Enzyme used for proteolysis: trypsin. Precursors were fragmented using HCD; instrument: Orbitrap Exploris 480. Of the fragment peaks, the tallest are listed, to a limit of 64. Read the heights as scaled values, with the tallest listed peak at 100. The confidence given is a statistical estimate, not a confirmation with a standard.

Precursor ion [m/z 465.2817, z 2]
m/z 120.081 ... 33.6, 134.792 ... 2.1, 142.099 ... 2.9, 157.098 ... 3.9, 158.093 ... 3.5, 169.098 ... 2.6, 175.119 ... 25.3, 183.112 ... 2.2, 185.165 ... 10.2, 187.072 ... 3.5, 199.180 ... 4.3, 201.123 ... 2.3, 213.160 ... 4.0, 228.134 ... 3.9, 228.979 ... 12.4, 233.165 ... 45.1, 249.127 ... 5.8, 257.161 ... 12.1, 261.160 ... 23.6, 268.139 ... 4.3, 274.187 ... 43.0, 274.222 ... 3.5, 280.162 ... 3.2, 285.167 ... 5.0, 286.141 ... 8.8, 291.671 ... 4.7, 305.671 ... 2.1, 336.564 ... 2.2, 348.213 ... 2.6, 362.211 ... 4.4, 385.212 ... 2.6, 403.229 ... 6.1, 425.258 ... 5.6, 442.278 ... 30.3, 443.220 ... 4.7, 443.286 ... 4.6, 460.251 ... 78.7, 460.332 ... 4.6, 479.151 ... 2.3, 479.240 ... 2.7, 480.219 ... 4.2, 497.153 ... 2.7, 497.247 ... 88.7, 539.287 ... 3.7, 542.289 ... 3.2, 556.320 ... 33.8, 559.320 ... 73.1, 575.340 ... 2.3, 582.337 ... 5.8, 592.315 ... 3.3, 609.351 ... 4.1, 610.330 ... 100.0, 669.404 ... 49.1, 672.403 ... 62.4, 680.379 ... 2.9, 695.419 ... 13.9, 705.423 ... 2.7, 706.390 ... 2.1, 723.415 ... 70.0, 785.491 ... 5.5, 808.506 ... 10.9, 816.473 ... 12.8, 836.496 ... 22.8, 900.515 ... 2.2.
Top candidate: LFINPAVR (high)
Modifications: none | Formula: C44H72N12O10 | Calculated monoisotopic mass: 928.5494 Da | Precursor error: -0.6 ppm | Intensity explained: 31% | Bonds covered: 6 of 7 | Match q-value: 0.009 | Precursor neutral mass: 928.549 Da | Stretches of unproven order: P5-A6
Peak annotations: 120.08 is imm. F; 158.09 is y1-NH3; 175.12 is y1; 233.17 is a2; 257.16 is y2-NH3; 261.16 is b2; 274.19 is y2; 442.28 is y4; 556.32 is y5; 669.40 is y6; 816.47 is y7